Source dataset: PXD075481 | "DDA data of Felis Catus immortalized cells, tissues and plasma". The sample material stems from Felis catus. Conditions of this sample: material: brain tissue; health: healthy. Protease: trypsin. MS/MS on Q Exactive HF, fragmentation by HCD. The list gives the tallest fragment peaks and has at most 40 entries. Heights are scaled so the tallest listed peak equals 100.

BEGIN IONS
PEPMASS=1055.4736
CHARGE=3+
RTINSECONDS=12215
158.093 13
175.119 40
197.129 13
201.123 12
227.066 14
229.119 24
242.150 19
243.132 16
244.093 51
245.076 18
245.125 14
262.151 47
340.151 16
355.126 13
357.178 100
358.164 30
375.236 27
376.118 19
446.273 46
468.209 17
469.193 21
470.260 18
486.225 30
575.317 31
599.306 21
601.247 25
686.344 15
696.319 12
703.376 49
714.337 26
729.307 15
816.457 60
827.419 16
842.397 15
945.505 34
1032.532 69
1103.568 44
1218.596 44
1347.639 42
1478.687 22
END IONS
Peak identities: y1 +R at 175.119 | y2 +S at 262.151 | y3 +L at 375.236 | y4 +A at 446.273 | y5 +E at 575.317 | y6 +Q at 703.376 | y7 +I at 816.457 | y8 +E at 945.505 | y9 +S at 1032.532 | y10 +A at 1103.568 | y11 +D at 1218.596 | y12 +E at 1347.639 | y13 +M at 1478.687 | b2 +ID at 229.119 | b3 +Q at 357.178 | b4 +I at 470.260 | b5 +E at 599.306 | b6 +D at 714.337 | b7 +L at 827.419 | y1-NH3 at 158.093 | y2-NH3 at 245.125 | y6-NH3 at 686.344 | b3-NH3 at 340.151 | b6-H2O at 696.319 | a2 at 201.123 | internal-ED-H2O at 227.066 | internal-QI at 242.150 | internal-IE at 243.132 | internal-DQ at 244.093 | internal-ED at 245.076 | internal-IED at 358.164 | internal-EDM at 376.118
Sequence: IDQIEDLQDQLEDMMEDASEIQEALSR
Reliability: confident
Modified residues: none
Formula: C129H210N34O54S2
Theoretical neutral mass: 3163.4173 Da
Mass error: -5.8 ppm
Intensity explained: 87%
Bond coverage: 19 of 26
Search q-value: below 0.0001
From protein: Charged multivesicular body protein 5 (CHMP5, A0ABI7XA49)
Residues: 273-299
Observed mass: 3163.399 Da
Order not fixed by the main ion series: I1-D2, Q8-M14